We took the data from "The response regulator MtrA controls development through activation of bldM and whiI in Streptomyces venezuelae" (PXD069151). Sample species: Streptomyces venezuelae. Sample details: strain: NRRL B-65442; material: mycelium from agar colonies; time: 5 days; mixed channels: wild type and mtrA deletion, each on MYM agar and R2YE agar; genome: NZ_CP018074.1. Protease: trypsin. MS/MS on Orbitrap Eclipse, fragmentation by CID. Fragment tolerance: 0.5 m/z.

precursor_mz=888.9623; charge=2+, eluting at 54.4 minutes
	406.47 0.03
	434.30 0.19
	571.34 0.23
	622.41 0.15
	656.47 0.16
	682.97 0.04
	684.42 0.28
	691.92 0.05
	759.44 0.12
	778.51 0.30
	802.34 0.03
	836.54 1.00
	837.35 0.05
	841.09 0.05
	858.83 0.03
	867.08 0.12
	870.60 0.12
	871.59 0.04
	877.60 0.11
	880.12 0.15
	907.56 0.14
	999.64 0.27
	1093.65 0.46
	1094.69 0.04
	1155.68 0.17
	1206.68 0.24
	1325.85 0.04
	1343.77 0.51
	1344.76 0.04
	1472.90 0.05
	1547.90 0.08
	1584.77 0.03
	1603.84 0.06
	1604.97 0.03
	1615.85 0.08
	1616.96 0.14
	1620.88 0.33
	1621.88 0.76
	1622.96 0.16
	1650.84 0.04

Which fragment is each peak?
622.41 [y6] | 778.51 [y8] | 907.56 [y9] | 1093.65 [y10] | 1206.68 [y11] | 1343.77 [y12] | 434.30 [b1] | 571.34 [b2] | 684.42 [b3] | 870.60 [b4] | 999.64 [b5] | 1155.68 [b7] | 1325.85 [y12-H2O] | 691.92 [b10-H2O++] | 1584.77 [b12-H2O] | 406.47 [a1] | 656.47 [a3] | 880.12 [prec-H2O++] | 871.59 [b4 M+1] | 1094.69 [y10 M+1] | 1344.76 [y12 M+1]

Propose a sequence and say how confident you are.
(+304.21)-EHIWEGVSSATTR [secure, 99%]

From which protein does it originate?
Pup--protein ligase (pafA, A0A5P2AYB8), residues 173 to 185.

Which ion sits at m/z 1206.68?
The identity of the m/z 1206.68 peak is y11: the last 11 residues (IWEGVSSATTR), charge 1+.

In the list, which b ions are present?
b1, b2, b3, b4, b5 and b7.